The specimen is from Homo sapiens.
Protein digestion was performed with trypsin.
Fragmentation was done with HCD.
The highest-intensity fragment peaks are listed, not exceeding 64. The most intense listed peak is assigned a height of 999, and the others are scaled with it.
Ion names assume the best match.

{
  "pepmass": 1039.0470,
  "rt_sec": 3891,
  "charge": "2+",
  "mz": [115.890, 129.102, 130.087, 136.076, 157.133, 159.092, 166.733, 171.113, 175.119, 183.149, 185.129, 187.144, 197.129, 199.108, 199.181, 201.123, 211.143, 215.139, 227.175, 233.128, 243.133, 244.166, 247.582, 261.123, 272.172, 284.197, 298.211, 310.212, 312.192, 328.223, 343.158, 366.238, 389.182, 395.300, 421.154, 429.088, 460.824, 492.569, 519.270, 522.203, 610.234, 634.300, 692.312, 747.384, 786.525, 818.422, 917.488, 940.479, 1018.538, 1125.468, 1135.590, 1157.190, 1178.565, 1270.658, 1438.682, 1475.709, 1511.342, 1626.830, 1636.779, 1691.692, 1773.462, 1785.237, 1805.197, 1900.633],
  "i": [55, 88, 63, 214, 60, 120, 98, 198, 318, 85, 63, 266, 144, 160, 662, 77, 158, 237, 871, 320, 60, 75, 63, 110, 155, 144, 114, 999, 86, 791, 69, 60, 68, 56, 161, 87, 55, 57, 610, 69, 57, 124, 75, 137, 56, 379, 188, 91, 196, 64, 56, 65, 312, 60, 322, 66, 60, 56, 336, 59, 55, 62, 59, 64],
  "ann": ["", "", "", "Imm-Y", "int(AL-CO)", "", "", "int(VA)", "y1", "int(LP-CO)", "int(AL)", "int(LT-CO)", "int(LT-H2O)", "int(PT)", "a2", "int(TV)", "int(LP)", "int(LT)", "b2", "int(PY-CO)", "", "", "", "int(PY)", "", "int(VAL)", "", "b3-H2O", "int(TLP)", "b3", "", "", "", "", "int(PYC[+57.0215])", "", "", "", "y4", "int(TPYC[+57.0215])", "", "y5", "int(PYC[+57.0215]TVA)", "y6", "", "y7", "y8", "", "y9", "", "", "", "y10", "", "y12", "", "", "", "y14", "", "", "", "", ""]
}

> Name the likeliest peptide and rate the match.
LLTLPTPYC[+57.0215]TVALDC[+57.0215]AIR, 99%

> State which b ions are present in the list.
b2 and b3.